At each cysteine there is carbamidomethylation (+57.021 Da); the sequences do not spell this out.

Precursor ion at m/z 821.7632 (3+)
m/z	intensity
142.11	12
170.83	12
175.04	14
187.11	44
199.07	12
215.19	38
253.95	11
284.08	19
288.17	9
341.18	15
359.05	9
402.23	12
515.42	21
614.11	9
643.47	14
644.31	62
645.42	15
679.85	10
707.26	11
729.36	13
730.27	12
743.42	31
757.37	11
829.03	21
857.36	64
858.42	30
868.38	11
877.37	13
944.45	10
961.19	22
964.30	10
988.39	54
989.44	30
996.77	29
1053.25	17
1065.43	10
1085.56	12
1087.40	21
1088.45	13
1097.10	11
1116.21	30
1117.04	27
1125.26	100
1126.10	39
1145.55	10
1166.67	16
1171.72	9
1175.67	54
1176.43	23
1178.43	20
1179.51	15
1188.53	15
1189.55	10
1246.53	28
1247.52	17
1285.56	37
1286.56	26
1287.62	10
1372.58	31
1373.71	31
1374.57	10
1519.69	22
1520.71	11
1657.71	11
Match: LTGSLATYHFSPTVMNVENLLR
P(correct): 99%
PTMs: none; Calculated monoisotopic mass: 2462.2628 Da; Error: +2.0 ppm; Intensity explained: 71%; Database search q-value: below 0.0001
Peak assignments:
* 175.04 = y(1)
* 187.11 = a(2)
* 215.19 = b(2)
* 288.17 = y(2)
* 341.18 = b(4)-18
* 359.05 = b(4)
* 643.47 = y(11)^2+
* 644.31 = y(5) or b(7)
* 679.85 = b(13)-18^2+
* 729.36 = b(14)-18^2+
* 743.42 = y(6)
* 829.03 = y(14)^2+
* 857.36 = y(7)
* 858.42 = y(7) M+1
* 944.45 = b(9)
* 961.19 = y(16)^2+
* 988.39 = y(8)
* 989.44 = y(8) M+1
* 996.77 = y(17)^2+
* 1053.25 = y(18)^2+
* 1087.40 = y(9)
* 1116.21 = y(20)-18^2+
* 1125.26 = y(20)^2+
* 1145.55 = b(21)^2+
* 1166.67 = y(21)-18^2+
* 1175.67 = y(21)^2+
* 1178.43 = b(11)
* 1179.51 = b(11) M+1
* 1188.53 = y(10)
* 1189.55 = y(10) M+1
* 1285.56 = y(11)
* 1286.56 = y(11) M+1
* 1372.58 = y(12)
* 1373.71 = y(12) M+1
* 1519.69 = y(13)
* 1520.71 = y(13) M+1

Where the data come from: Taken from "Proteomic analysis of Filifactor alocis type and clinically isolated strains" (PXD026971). Material from Filifactor alocis was analysed. Experimental condition: material: cells; medium: fastidious anaerobe agar; time: 3 days; extract: tryptic digest (PreOmics iST). Digestion of the proteins employed trypsin. The spectra come from Orbitrap Fusion, and fragmentation was by HCD. Fragment tolerance: 0.5 m/z.